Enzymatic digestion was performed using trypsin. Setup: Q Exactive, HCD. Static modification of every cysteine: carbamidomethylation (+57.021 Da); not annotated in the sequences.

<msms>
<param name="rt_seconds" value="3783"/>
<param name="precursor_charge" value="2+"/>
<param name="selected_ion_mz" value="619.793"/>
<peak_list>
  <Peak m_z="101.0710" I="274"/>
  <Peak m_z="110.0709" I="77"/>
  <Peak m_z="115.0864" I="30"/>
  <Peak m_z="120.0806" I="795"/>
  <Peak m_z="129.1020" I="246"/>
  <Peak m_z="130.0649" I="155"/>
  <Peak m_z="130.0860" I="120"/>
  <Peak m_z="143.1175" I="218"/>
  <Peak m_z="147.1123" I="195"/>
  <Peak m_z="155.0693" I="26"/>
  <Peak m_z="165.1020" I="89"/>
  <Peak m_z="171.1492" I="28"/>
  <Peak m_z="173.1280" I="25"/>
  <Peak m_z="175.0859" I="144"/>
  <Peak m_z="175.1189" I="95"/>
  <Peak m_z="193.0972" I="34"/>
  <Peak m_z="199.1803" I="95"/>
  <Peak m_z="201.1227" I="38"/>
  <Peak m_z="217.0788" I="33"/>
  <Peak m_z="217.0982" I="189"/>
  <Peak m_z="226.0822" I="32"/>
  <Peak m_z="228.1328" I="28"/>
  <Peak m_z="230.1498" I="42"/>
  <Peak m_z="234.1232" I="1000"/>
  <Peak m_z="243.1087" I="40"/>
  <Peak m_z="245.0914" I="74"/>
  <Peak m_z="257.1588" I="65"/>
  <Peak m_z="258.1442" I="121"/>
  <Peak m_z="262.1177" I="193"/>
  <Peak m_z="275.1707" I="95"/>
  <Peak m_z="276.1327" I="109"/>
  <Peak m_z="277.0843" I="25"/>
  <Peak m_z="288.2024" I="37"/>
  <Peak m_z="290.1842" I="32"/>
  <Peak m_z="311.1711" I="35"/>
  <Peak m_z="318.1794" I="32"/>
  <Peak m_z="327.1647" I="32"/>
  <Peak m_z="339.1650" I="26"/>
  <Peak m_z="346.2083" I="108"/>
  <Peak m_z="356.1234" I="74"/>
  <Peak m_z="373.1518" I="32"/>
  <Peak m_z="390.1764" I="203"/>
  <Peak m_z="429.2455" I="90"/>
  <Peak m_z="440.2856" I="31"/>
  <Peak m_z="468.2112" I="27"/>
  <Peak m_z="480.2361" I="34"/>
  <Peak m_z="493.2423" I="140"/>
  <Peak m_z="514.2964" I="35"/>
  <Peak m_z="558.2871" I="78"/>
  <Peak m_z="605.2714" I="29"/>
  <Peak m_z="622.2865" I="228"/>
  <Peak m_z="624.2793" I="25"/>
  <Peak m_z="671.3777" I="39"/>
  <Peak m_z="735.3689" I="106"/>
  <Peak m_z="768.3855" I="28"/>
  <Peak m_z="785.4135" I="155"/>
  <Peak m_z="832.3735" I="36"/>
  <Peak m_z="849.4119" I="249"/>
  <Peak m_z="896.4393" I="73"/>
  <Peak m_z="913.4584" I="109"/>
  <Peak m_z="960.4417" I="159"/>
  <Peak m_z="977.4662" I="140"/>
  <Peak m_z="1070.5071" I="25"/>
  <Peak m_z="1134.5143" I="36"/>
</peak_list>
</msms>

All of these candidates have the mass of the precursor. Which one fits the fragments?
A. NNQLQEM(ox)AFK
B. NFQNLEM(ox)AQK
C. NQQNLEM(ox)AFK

Option B. Totals of matched b and y ions: 1 for A, 10 for B and 2 for C.

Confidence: 99%
Fragment ions: immonium Q = 101.07, immonium F = 120.08, y1-H2O = 129.10, y1-NH3 = 130.09, y1 = 147.11, internal-NL = 228.13, a2 = 234.12, internal-QN = 243.11, b2-NH3 = 245.09, y2-H2O = 257.16, y2-NH3 = 258.14, b2 = 262.12, y2 = 275.17, internal-FQ = 276.13, internal-EM(ox) = 277.08, y3 = 346.21, b3-NH3 = 373.15, b3 = 390.18, y4-CH4SO = 429.25, y8-H2O 2+ = 480.24, y4 = 493.24, y5-CH4SO = 558.29, y5 = 622.29, y6 = 735.37, y7-CH4SO = 785.41, y7 = 849.41, y8-NH3 = 960.44, y8 = 977.47